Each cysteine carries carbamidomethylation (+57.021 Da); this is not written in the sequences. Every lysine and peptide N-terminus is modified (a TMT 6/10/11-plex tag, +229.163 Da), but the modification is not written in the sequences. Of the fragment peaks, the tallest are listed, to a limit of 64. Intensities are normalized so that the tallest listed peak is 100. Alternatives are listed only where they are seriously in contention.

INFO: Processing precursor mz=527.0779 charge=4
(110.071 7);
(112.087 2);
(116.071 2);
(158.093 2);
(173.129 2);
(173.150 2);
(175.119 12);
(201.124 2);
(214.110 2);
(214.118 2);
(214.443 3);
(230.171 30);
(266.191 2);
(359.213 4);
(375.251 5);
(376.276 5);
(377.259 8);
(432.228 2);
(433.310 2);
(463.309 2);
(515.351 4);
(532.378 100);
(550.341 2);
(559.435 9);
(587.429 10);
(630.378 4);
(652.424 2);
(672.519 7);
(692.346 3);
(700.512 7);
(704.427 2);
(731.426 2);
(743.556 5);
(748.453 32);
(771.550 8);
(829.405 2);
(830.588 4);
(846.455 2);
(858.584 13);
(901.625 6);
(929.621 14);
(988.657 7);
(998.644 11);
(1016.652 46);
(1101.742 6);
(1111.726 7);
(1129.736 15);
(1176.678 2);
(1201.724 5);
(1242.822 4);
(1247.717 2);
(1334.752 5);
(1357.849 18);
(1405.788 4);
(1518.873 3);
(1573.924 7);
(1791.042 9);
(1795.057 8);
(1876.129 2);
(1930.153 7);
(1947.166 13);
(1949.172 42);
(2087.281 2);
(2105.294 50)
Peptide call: KLASASLLDTDKR 99%
PTMs: only the fixed ones
Mass error: +0.0 ppm
Source protein: Protein AATF (AATF, Q9NY61)
Taxon: Homo sapiens
Measured neutral mass: 2104.282 Da
Residues the ladder does not order: T10-D11
Marked peaks:
(110.071 7) (n/a);
(112.087 2) (immonium R-NH3);
(116.071 2) (n/a);
(158.093 2) (y1-NH3);
(173.129 2) (internal SL-CO);
(173.150 2) (n/a);
(175.119 12) (y1);
(201.124 2) (internal SL);
(214.110 2) (n/a);
(214.118 2) (n/a);
(214.443 3) (n/a);
(230.171 30) (cleaved tag);
(266.191 2) (n/a);
(359.213 4) (n/a);
(375.251 5) (n/a);
(376.276 5) (n/a);
(377.259 8) (n/a);
(432.228 2) (n/a);
(433.310 2) (n/a);
(463.309 2) (n/a);
(515.351 4) (y2-NH3);
(532.378 100) (y2);
(550.341 2) (n/a);
(559.435 9) (a1);
(587.429 10) (b1);
(630.378 4) (y3-NH3);
(652.424 2) (n/a);
(672.519 7) (a2);
(692.346 3) (n/a);
(700.512 7) (b2);
(704.427 2) (n/a);
(731.426 2) (y4-NH3);
(743.556 5) (a3);
(748.453 32) (y4);
(771.550 8) (b3);
(829.405 2) (n/a);
(830.588 4) (a4);
(846.455 2) (y5-NH3);
(858.584 13) (b4);
(901.625 6) (a5);
(929.621 14) (b5);
(988.657 7) (a6);
(998.644 11) (b6-H2O);
(1016.652 46) (b6);
(1101.742 6) (a7);
(1111.726 7) (b7-H2O);
(1129.736 15) (b7);
(1176.678 2) (y8);
(1201.724 5) (n/a);
(1242.822 4) (b8);
(1247.717 2) (y9);
(1334.752 5) (y10);
(1357.849 18) (b9);
(1405.788 4) (y11);
(1518.873 3) (y12);
(1573.924 7) (b11);
(1791.042 9) (n/a);
(1795.057 8) (n/a);
(1876.129 2) (n/a);
(1930.153 7) (n/a);
(1947.166 13) (n/a);
(1949.172 42) (n/a);
(2087.281 2) (n/a);
(2105.294 50) (precursor)

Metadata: Sample organism: Homo sapiens. The sample: strain: iPSC line with NKX2-1 GFP and SFTPC tdTomato reporters; material: iPSC-derived alveolar epithelial type 2 cells; genotype: doxycycline-inducible KRAS G12D in AAVS1; extract: whole proteome; tmt mix: doxycycline vs vehicle. The protease used was trypsin. The peptides were measured on Q Exactive HF-X. Processing: isotope clusters collapsed and converted to charge 1; other peaks left as measured.